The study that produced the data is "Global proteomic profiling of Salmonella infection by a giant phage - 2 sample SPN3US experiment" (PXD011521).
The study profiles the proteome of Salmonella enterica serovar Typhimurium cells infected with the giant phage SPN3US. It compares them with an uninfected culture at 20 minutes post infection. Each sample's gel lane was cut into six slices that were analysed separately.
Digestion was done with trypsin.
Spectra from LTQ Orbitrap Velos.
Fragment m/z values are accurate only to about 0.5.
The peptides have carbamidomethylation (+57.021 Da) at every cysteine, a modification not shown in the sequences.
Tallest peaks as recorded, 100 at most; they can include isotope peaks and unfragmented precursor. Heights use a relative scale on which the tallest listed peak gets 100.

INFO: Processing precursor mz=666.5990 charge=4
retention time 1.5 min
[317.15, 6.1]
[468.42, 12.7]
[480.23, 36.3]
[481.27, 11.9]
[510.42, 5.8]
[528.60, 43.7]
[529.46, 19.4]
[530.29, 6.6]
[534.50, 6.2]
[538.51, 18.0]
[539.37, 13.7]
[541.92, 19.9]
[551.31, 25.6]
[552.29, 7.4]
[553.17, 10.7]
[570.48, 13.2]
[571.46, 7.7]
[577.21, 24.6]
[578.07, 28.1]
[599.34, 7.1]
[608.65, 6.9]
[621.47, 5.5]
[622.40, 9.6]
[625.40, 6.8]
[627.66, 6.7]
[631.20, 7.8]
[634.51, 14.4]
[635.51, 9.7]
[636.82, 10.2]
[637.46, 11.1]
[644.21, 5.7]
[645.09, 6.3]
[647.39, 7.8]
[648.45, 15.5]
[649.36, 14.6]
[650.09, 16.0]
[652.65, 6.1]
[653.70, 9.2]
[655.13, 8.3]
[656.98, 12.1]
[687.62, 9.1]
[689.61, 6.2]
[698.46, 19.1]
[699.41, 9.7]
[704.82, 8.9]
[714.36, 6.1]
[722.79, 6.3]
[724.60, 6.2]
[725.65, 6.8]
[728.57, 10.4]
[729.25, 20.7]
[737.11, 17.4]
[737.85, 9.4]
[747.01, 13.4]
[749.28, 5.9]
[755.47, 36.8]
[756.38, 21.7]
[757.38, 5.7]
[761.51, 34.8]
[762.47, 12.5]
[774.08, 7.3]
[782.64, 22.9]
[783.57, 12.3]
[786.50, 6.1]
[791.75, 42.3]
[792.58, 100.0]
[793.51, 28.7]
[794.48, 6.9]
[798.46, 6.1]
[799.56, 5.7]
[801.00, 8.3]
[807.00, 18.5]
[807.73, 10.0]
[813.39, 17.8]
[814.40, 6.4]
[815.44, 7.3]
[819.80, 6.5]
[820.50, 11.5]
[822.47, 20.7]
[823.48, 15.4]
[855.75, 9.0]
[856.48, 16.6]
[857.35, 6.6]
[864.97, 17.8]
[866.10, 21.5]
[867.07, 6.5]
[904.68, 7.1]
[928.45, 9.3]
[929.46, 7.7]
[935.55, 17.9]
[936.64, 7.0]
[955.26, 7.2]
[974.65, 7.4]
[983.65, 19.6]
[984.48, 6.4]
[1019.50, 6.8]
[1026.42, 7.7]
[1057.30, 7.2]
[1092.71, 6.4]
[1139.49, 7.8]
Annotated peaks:
| m/z | ion |
|---|---|
| 317.15 | y3 |
| 480.23 | y4 |
| 551.31 | y5 |
| 755.47 | y7 |
| 856.48 | y8 |
| 1019.50 | y9 |
| 791.75 | y14²⁺ |
| 864.97 | y15²⁺ |
| 622.40 | b6 |
| 822.47 | b8 |
| 935.55 | b9 |
| 468.42 | b9²⁺ |
| 541.92 | b10²⁺ |
| 904.68 | b16²⁺ |
| 955.26 | b17²⁺ |
| 983.65 | b18²⁺ |
| 1057.30 | b19²⁺ |
| 1092.71 | b20²⁺ |
| 698.46 | y6 or y12²⁺ |
| 481.27 | y4 M+1 |
| 552.29 | y5 M+1 |
| 756.38 | y7 M+1 |
| 857.35 | y8 M+1 |
| 936.64 | b9 M+1 |
Possible identities:
- ILGLKPTVIFADQTM[Oxidation]YTGFAYAAR (very strong, 99%)
Mods: oxidation on M15
Chemical formula: C124H191N29O34S
Share of listed intensity explained: 29%
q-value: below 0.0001
Observed mass: 2662.367 Da